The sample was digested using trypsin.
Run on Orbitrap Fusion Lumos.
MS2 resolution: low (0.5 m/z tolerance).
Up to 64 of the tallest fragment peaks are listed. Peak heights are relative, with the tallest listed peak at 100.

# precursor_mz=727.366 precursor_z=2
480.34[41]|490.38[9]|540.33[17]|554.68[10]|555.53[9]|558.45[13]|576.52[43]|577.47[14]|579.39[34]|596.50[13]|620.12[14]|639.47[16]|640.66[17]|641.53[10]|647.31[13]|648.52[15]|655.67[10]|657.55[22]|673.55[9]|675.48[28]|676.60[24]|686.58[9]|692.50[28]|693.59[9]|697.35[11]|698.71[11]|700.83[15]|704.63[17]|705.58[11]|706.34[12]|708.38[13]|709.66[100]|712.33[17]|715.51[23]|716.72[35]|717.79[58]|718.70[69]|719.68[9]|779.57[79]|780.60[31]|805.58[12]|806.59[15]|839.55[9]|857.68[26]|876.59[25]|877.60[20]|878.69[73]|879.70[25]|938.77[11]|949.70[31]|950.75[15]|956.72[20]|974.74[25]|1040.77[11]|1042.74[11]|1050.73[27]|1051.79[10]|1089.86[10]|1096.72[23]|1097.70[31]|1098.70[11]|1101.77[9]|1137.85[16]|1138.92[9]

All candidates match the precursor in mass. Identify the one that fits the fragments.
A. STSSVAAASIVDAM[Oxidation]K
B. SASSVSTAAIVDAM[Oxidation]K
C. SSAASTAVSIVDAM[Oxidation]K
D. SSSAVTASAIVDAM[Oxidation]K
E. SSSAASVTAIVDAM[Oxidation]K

Answer: C
Matched b and y ions by option: 7 for A, 7 for B, 13 for C, 7 for D and 8 for E.

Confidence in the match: confident
Peak annotations:
m/z 480.34: y4
m/z 579.39: y5 +V
m/z 692.50: y6 +I
m/z 779.57: y7 +S
m/z 878.69: y8 +V
m/z 949.70: y9 +A
m/z 1050.73: y10 +T
m/z 1137.85: y11 +S
m/z 640.66: y13 2+ +AA
m/z 576.52: b7
m/z 675.48: b8 +V
m/z 974.74: b11 +SIV
m/z 558.45: b7-H2O
m/z 718.70: p-H2O 2+
m/z 577.47: b7 M+1
m/z 693.59: y6 M+1
m/z 780.60: y7 M+1
m/z 879.70: y8 M+1
m/z 950.75: y9 M+1
m/z 1051.79: y10 M+1
m/z 1138.92: y11 M+1